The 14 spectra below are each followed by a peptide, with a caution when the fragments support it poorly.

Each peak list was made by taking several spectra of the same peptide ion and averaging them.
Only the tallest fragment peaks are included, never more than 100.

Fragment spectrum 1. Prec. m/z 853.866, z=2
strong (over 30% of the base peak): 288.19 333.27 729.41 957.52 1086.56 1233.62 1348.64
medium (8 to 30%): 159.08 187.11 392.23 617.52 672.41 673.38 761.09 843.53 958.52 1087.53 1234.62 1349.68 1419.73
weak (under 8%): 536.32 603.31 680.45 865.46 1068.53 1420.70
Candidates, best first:
- DATADFEDIGHSDSAR [99%]
Annotation:
- 159.08: a2
- 187.11: b2
- 288.19: b3
- 333.27: y3
- 603.31: b6-H2O
- 617.52: y11 2+
- 672.41: y6
- 673.38: y6 M+1
- 729.41: y7
- 761.09: y14 2+
- 865.46: b8
- 957.52: y9
- 958.52: y9 M+1
- 1068.53: y10-H2O
- 1086.56: y10
- 1087.53: y10 M+1
- 1233.62: y11
- 1234.62: y11 M+1
- 1348.64: y12
- 1349.68: y12 M+1
- 1419.73: y13
- 1420.70: y13 M+1

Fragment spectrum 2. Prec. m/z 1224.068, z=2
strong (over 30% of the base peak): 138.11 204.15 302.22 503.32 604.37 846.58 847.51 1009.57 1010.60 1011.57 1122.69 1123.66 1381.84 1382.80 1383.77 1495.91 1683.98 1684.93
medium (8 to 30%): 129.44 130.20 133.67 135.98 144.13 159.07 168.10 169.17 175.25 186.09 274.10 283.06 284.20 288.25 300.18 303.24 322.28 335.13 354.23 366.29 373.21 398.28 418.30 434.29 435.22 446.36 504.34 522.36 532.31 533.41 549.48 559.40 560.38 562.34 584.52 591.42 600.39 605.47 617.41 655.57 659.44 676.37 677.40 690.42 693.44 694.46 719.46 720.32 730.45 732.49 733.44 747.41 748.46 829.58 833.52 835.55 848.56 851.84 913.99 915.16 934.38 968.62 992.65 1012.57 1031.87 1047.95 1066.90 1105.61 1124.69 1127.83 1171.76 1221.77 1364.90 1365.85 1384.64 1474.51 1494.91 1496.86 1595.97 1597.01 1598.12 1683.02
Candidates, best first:
- DWYGN(deam)GASTLC(cam)VIYNQTGGTLR [90%]
Annotation:
- 159.07: imm. W
- 175.25: y1
- 284.20: b2-H2O
- 288.25: y2
- 302.22: b2
- 446.36: y4
- 503.32: y5
- 522.36: b4
- 604.37: y6
- 605.47: y6 M+1
- 676.37: b6-H2O
- 694.46: b6
- 732.49: y7
- 733.44: y7 M+1
- 747.41: b7-H2O
- 748.46: b7-H2O M+1
- 846.58: y8
- 847.51: y8 M+1
- 1009.57: y9
- 1105.61: y10-NH3
- 1122.69: y10
- 1221.77: y11
- 1381.84: y12
- 1494.91: y13
- 1495.91: y13 M+1
- 1595.97: y14
- 1683.02: y15

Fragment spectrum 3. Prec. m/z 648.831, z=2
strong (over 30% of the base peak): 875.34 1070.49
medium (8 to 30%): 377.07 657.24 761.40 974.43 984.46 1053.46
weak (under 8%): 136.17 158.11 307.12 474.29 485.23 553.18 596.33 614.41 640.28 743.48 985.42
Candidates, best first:
- EPPVNIQEQSR [60%]
Annotation:
- 158.11: y1-NH3
- 743.48: y6-NH3
- 761.40: b7-NH3
- 1053.46: y9-NH3
- 1070.49: y9

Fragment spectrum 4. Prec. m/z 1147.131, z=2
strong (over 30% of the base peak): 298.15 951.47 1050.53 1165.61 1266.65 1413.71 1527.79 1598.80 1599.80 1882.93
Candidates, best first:
- ALLIGGGIANFTDVASTFSGIIR [90%]
Annotation:
- 298.15: b3
- 951.47: y9
- 1050.53: y10
- 1165.61: y11
- 1266.65: y12
- 1413.71: y13
- 1527.79: y14
- 1598.80: y15
- 1599.80: y15 M+1
- 1882.93: y19

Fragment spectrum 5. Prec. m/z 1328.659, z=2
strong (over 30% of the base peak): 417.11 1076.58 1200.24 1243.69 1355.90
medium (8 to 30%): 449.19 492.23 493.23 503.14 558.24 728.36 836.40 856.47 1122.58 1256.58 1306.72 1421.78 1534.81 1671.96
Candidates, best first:
- AVSPGFDPDVHLDMVGIANQTTMLK [90%]
Annotation:
- 492.23: y4
- 493.23: y4 M+1
- 836.40: y15 2+
- 1076.58: y10
- 1122.58: b11
- 1200.24: y22 2+
- 1243.69: y23 2+
- 1306.72: y12
- 1421.78: y13
- 1534.81: y14
- 1671.96: y15

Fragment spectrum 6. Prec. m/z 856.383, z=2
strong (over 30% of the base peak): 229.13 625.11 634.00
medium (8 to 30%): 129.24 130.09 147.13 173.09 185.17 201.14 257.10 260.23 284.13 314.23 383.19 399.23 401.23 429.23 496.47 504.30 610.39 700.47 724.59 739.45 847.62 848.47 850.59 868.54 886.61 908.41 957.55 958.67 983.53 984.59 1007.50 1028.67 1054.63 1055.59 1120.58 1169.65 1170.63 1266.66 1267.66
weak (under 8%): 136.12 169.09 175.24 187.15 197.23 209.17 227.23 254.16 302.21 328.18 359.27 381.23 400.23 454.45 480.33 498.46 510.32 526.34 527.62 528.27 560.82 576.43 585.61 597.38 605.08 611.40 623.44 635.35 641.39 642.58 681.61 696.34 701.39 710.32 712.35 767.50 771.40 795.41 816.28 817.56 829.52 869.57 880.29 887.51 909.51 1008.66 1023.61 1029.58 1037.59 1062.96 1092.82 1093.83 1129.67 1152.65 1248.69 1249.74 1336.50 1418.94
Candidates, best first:
- C(cam)IGDPDADEENHVLK [99%]
Annotation:
- 129.24: y1-H2O
- 147.13: y1
- 257.10: b2-NH3
- 260.23: y2
- 359.27: y3
- 429.23: b4-NH3
- 496.47: y4
- 610.39: y5
- 611.40: y5 M+1
- 625.11: y11-H2O 2+
- 634.00: y11 2+
- 739.45: y6
- 847.62: parent-H2O 2+
- 850.59: y7-H2O
- 868.54: y7
- 869.57: y7 M+1
- 983.53: y8
- 984.59: y8 M+1
- 1037.59: y9-NH3
- 1054.63: y9
- 1055.59: y9 M+1
- 1152.65: y10-NH3
- 1169.65: y10
- 1170.63: y10 M+1
- 1248.69: y11-H2O
- 1266.66: y11
- 1267.66: y11 M+1
- 1336.50: b12-NH3

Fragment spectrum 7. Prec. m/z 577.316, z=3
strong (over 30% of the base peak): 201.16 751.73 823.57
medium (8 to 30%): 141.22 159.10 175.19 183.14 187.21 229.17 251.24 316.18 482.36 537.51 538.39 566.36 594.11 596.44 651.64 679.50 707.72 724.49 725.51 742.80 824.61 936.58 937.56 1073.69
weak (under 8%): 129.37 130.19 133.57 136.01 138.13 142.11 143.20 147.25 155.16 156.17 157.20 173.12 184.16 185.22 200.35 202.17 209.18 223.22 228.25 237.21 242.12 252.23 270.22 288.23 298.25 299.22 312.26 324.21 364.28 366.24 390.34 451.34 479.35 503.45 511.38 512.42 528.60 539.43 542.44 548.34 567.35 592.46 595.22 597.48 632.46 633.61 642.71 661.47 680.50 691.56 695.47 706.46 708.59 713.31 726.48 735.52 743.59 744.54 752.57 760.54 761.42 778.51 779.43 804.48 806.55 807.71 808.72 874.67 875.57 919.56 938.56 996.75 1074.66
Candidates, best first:
- DLSLDLHLVQNGLHR [99%]
Annotation:
- 175.19: y1
- 201.16: a2
- 229.17: b2
- 288.23: a3
- 298.25: b3-H2O
- 312.26: y2
- 316.18: b3
- 482.36: y4
- 537.51: y9 2+
- 594.11: y10 2+
- 596.44: y5
- 597.48: y5 M+1
- 651.64: y11 2+
- 706.46: y6-H2O
- 724.49: y6
- 725.51: y6 M+1
- 751.73: y13 2+
- 778.51: b14 2+
- 823.57: y7
- 824.61: y7 M+1
- 936.58: y8
- 937.56: y8 M+1
- 1073.69: y9
- 1074.66: y9 M+1

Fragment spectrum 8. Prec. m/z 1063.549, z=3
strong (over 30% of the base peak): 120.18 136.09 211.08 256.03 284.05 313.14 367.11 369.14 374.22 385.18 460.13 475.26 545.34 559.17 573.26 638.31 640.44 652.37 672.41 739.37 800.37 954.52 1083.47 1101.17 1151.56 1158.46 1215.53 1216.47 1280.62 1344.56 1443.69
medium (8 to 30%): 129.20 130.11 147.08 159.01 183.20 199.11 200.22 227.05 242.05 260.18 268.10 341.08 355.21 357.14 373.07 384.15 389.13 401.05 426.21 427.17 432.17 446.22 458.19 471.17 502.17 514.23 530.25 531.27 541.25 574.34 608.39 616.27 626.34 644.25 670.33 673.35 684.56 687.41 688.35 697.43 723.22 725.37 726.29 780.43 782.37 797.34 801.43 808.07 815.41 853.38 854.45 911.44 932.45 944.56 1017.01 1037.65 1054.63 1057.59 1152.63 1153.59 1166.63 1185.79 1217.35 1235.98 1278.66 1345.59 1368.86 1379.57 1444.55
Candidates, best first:
- AALLGFVGAPWTIATYIVEGGM(ox)TNTYTNIK [99%]
Annotation:
- 120.18: imm. F
- 136.09: imm. Y
- 147.08: y1
- 159.01: imm. W
- 256.03: b3
- 260.18: y2
- 357.14: y3-NH3
- 369.14: b4
- 374.22: y3
- 426.21: b5
- 458.19: y4-NH3
- 475.26: y4
- 573.26: b6
- 574.34: b6 M+1
- 608.39: y11 2+
- 638.31: y5
- 672.41: b7
- 739.37: y6
- 782.37: b9-H2O
- 800.37: b9
- 801.43: b9 M+1
- 808.07: b16-H2O 2+
- 853.38: y7
- 954.52: y8
- 1057.59: parent-H2O 3+
- 1083.47: b11
- 1158.46: y10
- 1166.63: b12-H2O
- 1215.53: y11
- 1216.47: y11 M+1
- 1344.56: y12
- 1345.59: y12 M+1
- 1443.69: y13
- 1444.55: y13 M+1

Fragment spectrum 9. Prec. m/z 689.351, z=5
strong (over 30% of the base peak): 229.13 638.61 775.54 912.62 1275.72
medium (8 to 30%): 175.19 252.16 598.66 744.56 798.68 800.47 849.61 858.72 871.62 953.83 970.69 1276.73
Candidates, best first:
- DLIQNHLTFC(cam)IYNHTALLPEHHWPIGFR [90%]
Annotation:
- 175.19: y1
- 229.13: b2
- 638.61: y10 2+
- 775.54: y6
- 912.62: y7
- 953.83: y23 3+ or y16-H2O 2+
- 1275.72: y10
- 1276.73: y10 M+1

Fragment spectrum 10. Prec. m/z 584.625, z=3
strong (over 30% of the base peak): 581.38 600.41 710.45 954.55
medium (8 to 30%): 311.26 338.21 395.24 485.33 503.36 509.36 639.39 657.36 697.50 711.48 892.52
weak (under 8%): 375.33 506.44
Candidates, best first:
- ELFHEAVQQAPPEEK [60%]
Annotation:
- 485.33: y4-NH3
- 509.36: b4-H2O
- 581.38: y5-H2O
- 954.55: b8

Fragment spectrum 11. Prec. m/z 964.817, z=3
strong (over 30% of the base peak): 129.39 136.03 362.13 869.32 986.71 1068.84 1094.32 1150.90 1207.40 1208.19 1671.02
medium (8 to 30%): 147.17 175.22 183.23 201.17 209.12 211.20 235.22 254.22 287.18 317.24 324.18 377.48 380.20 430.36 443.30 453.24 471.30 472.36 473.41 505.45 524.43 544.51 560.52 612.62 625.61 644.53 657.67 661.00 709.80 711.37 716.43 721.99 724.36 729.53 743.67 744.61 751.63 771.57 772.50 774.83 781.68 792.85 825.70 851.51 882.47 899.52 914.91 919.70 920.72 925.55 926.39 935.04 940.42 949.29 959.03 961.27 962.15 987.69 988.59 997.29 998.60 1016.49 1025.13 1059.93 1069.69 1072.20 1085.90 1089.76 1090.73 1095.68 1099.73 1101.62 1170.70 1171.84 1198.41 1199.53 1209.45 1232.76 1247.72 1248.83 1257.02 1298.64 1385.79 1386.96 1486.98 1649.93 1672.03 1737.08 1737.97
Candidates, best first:
- DTYVN(deam)YSQALSYTSQALSQNLAGLRK [60%]
- DTYVNYSQ(deam)ALSYTSQALSQNLAGLRK [35%]
The peaks do not settle the modification site.
Annotation under the best match:
- 136.03: imm. Y
- 147.17: y1
- 362.13: b3-H2O
- 380.20: b3
- 473.41: y4
- 544.51: y5
- 657.67: y6
- 771.57: y7
- 825.70: y15 2+
- 869.32: y16 2+
- 899.52: y8
- 925.55: y17 2+
- 959.03: parent-H2O 3+
- 961.27: y18 2+
- 986.71: y9
- 987.69: y9 M+1
- 1025.13: y19 2+
- 1068.84: y20 2+
- 1099.73: y10
- 1170.70: y11
- 1207.40: y22 2+
- 1298.64: y12
- 1385.79: y13
- 1386.96: y13 M+1
- 1486.98: y14
- 1649.93: y15
- 1737.08: y16
- 1737.97: y16 M+1

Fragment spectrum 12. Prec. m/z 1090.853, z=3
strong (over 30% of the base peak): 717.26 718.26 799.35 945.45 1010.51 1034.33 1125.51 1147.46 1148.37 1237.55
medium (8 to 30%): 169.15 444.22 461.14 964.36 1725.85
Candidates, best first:
- AAASEAM(ox)DAEAILGDIPDEFLDPIQYTLM(ox)K [60%]
Annotation:
- 717.26: b15 2+
- 799.35: y6
- 1034.33: b11
- 1147.46: b12
- 1148.37: b12 M+1
- 1237.55: y10
- 1725.85: y14

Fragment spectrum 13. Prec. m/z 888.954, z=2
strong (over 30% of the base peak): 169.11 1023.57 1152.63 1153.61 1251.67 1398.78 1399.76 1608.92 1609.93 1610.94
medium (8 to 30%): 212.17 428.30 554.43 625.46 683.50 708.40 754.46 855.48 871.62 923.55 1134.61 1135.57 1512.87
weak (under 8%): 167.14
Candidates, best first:
- APPLFVETTLTSEESR [90%]
Annotation:
- 169.11: b2
- 625.46: b6
- 708.40: y6
- 754.46: b7
- 855.48: b8
- 1023.57: y9
- 1134.61: y10-H2O
- 1152.63: y10
- 1153.61: y10 M+1
- 1251.67: y11
- 1398.78: y12
- 1399.76: y12 M+1
- 1608.92: y14
- 1609.93: y14 M+1

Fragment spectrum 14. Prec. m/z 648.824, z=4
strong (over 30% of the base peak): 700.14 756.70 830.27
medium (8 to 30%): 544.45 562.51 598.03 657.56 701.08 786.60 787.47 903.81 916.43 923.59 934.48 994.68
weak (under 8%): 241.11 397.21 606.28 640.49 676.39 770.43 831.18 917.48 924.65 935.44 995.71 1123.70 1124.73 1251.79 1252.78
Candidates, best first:
- EEVGEENFFLFGAEAHEIAGLRK [99%]
Annotation:
- 241.11: b2-H2O
- 397.21: b4-H2O
- 544.45: y5
- 562.51: y10 2+
- 598.03: y11 2+ or b10 2+
- 640.49: y6-NH3
- 657.56: y6
- 700.14: y13 2+ or b12 2+
- 756.70: y14 2+
- 770.43: b7-NH3
- 786.60: y7
- 830.27: y15 2+
- 903.81: y16 2+
- 916.43: b8-H2O
- 923.59: y8
- 924.65: y8 M+1
- 934.48: b8
- 935.44: b8 M+1
- 994.68: y9
- 995.71: y9 M+1
- 1123.70: y10
- 1124.73: y10 M+1
- 1251.79: y12
- 1252.78: y12 M+1

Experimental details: The sample was sourced from Zea mays. Frag. method: HCD. Fragment m/z values are accurate only to about 0.5.